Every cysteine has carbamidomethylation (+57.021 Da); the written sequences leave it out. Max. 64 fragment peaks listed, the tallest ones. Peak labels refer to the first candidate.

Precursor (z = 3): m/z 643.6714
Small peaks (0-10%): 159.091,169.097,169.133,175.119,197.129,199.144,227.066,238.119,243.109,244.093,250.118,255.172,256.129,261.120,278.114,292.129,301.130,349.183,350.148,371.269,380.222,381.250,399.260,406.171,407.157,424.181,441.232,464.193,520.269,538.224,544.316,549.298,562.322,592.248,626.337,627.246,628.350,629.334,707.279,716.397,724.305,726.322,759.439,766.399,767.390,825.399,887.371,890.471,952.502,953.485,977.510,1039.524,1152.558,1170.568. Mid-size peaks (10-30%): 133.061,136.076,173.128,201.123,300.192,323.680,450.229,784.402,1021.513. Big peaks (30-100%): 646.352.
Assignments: 175.119 = y1 +R; 349.183 = y3 +SS; 450.229 = y4 +T; 549.298 = y5 +V; 646.352 = y6 +P; 323.680 = y6²⁺; 759.439 = y7 +L; 380.222 = y7²⁺; 890.471 = y8 +M; 977.510 = y9 +S; 626.337 = b6; 784.402 = b8 +SA; 952.502 = b10 +PA; 1039.524 = b11 +S; 1170.568 = b12 +M; 766.399 = b8-H2O; 1021.513 = b11-H2O; 1152.558 = b12-H2O; 169.097 = int AP; 169.133 = int PV-CO; 173.128 = int VT-CO; 197.129 = int PV; 201.123 = int VT; 238.119 = int SAP-H2O; 256.129 = int SAP
Leading candidate: LGPVCVSAPASMLPVTSSR
Probability correct: 99%
Could also be: none close
Formula: C82H141N23O26S2
Mass error: +3.3 ppm
Organism: Homo sapiens
Residues the ladder does not order: L1-V6, S7-A8, P9-A10

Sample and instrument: This sample is of Homo sapiens origin. Experimental condition: strain: U2OS; treatment: untreated; time: 0 h; extract: His10-SUMO-2 conjugate purification (denaturing). Protease: trypsin. For these spectra the fragmentation method was HCD.